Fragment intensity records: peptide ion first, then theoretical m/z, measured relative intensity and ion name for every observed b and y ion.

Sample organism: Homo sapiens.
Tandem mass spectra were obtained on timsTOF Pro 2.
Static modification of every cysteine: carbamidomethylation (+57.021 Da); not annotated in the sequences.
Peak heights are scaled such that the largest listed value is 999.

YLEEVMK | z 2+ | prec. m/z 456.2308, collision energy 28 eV
1) 277.155  290 = b2
2) 278.153  577 = y2
3) 377.222  294 = y3
4) 406.197  169 = b3
5) 506.264  341 = y4
6) 535.240  44 = b4
7) 635.307  999 = y5
8) 748.391  551 = y6

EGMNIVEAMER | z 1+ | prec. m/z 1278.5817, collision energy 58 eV
1) 304.162  405 = y2
2) 318.112  141 = b3
3) 432.155  424 = b4
4) 435.202  264 = y3
5) 506.239  999 = y4
6) 545.239  462 = b5
7) 635.282  452 = y5
8) 644.307  801 = b6
9) 734.350  122 = y6
10) 773.350  302 = b7
11) 844.387  236 = b8
12) 847.434  236 = y7
13) 975.427  207 = b9
14) 1104.470  94 = b10
15) 1149.539  236 = y10

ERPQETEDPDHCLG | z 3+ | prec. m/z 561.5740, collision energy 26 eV
1) 256.135  516 = b4^2
2) 286.151  215 = b2
3) 320.656  317 = b5^2
4) 349.154  328 = y3
5) 349.650  354 = y6^2
6) 371.180  279 = b6^2
7) 383.204  457 = b3
8) 407.163  446 = y7^2
9) 435.701  220 = b7^2
10) 486.213  150 = y4
11) 493.215  306 = b8^2
12) 511.262  516 = b4
13) 522.209  258 = y9^2
14) 601.240  140 = y5
15) 640.305  548 = b5
16) 650.759  188 = y11^2
17) 667.784  274 = b11^2
18) 698.293  999 = y6
19) 699.286  156 = y12^2
20) 741.353  360 = b6
21) 747.799  392 = b12^2
22) 777.336  166 = y13^2
23) 804.341  247 = b13^2
24) 813.320  274 = y7
25) 870.395  226 = b7
26) 942.362  64 = y8
27) 985.422  113 = b8
28) 1043.410  150 = y9
29) 1197.502  64 = b10

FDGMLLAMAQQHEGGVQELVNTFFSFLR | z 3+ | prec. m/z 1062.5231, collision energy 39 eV
1) 263.103  401 = b2
2) 288.203  218 = y2
3) 320.124  228 = b3
4) 408.724  289 = y6^2
5) 435.271  172 = y3
6) 451.165  416 = b4
7) 459.248  223 = y7^2
8) 522.303  274 = y4
9) 564.249  213 = b5
10) 565.803  274 = y9^2
11) 622.345  274 = y10^2
12) 669.372  999 = y5
13) 672.315  269 = b12^2
14) 677.333  396 = b6
15) 686.867  284 = y11^2
16) 736.837  177 = b13^2
17) 748.370  451 = b7
18) 750.896  497 = y12^2
19) 765.347  213 = b14^2
20) 793.858  127 = b15^2
21) 800.430  264 = y13^2
22) 816.440  335 = y6
23) 828.941  284 = y14^2
24) 843.392  548 = b16^2
25) 857.452  218 = y15^2
26) 879.410  487 = b8
27) 907.422  304 = b17^2
28) 917.488  284 = y7
29) 921.973  117 = y16^2
30) 950.447  289 = b9
31) 971.943  172 = b18^2
32) 990.502  228 = y17^2
33) 1028.485  218 = b19^2
34) 1031.531  406 = y8
35) 1054.532  183 = y18^2
36) 1078.019  294 = b20^2
37) 1078.506  335 = b10
38) 1118.561  127 = y19^2
39) 1130.599  233 = y9
40) 1135.041  254 = b21^2
41) 1154.079  193 = y20^2
42) 1185.564  309 = b22^2
43) 1206.565  112 = b11
44) 1219.600  218 = y21^2
45) 1243.683  147 = y10
46) 1255.118  56 = y22^2
47) 1259.099  183 = b23^2
48) 1311.660  56 = y23^2
49) 1500.785  269 = y12

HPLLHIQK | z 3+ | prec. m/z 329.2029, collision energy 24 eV
1) 235.119  469 = b2
2) 275.171  277 = y2
3) 348.203  338 = b3
4) 388.255  177 = y3
5) 424.771  269 = y7^2
6) 461.287  999 = b4
7) 525.314  85 = y4
8) 598.346  77 = b5
9) 638.398  77 = y5
10) 751.482  315 = y6

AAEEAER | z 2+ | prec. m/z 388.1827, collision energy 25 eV
1) 304.162  114 = y2
2) 375.199  818 = y3
3) 504.241  999 = y4
4) 633.284  913 = y5
5) 704.321  400 = y6

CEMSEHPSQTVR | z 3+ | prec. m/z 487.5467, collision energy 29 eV
1) 290.081  999 = b2
2) 412.722  661 = y7^2
3) 503.294  338 = y4
4) 520.760  746 = y9^2
5) 586.280  141 = y10^2
6) 590.326  281 = y5
7) 650.801  549 = y11^2
8) 687.378  366 = y6
9) 824.437  464 = y7

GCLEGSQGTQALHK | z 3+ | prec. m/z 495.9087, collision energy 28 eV
1) 284.172  579 = y2
2) 331.143  796 = b3
3) 349.203  739 = y6^2
4) 397.256  159 = y3
5) 441.743  666 = y8^2
6) 460.186  840 = b4
7) 468.293  666 = y4
8) 485.259  999 = y9^2
9) 513.770  999 = y10^2
10) 578.291  507 = y11^2
11) 596.352  695 = y5
12) 634.833  492 = y12^2
13) 697.399  463 = y6
14) 732.298  608 = b7
15) 754.421  898 = y7
16) 789.320  637 = b8
17) 882.479  159 = y8
18) 1026.533  188 = y10

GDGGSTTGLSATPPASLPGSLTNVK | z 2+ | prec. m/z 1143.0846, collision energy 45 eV
1) 246.181  213 = y2
2) 461.272  574 = y4
3) 576.226  723 = b7
4) 661.388  489 = y6
5) 746.332  489 = b9
6) 815.462  510 = y8
7) 904.401  999 = b11
8) 928.546  531 = y9
9) 1005.448  595 = b12
10) 1280.721  468 = y13

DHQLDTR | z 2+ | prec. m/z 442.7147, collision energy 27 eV
1) 253.093  958 = b2
2) 276.167  999 = y2
3) 381.152  419 = b3
4) 391.194  422 = y3
5) 494.236  38 = b4
6) 504.278  437 = y4
7) 609.263  177 = b5
8) 632.336  524 = y5
9) 769.395  170 = y6